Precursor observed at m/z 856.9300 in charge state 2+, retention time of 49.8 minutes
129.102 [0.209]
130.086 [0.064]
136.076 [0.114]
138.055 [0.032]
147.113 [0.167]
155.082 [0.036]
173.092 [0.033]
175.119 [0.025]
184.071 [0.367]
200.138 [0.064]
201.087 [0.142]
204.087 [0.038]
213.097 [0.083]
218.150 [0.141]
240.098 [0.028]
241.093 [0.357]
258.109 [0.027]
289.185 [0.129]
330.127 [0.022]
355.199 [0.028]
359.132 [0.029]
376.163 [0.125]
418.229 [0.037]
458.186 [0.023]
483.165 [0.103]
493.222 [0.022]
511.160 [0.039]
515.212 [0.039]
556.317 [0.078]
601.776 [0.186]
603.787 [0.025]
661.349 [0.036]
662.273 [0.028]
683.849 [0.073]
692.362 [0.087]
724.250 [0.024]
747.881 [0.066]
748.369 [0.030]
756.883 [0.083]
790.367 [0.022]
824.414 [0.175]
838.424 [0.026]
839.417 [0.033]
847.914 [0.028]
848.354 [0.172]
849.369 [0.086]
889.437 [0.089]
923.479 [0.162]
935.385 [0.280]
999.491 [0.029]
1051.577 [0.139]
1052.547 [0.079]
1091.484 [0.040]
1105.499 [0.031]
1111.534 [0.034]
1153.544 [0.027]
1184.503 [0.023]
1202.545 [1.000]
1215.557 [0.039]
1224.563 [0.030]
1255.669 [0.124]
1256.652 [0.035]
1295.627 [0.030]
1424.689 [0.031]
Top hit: AEEQGFKVYTAAEAAK
ID confidence: confident, 99%
Modified residues: none | Precursor mass error: +2.2 ppm | Explained intensity: 41% | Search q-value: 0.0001 | Precursor neutral mass: 1711.845 Da
Peaks accounted for: y1-H2O at 129.102; y1-NH3 at 130.086; imm. Y at 136.076; y1 at 147.113; a2 at 173.092; y2-H2O at 200.138; b2 at 201.087; y2 at 218.150; y3 at 289.185; b3 at 330.127; y4 at 418.229; b4 at 458.186; b5 at 515.212; b11-H2O 2+ at 603.787; y7 at 661.349; b6 at 662.273; y13-NH3 2+ at 683.849; y13 2+ at 692.362; y14-H2O 2+ at 747.881; b14 2+ at 748.369; y14 2+ at 756.883; b7 at 790.367; y8 at 824.414; precursor-H2O 2+ at 847.914; b8 at 889.437; y9 at 923.479; y10 at 1051.577; b10 at 1153.544; y12 at 1255.669; b12 at 1295.627; b13 at 1424.689

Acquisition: The protease here was trypsin.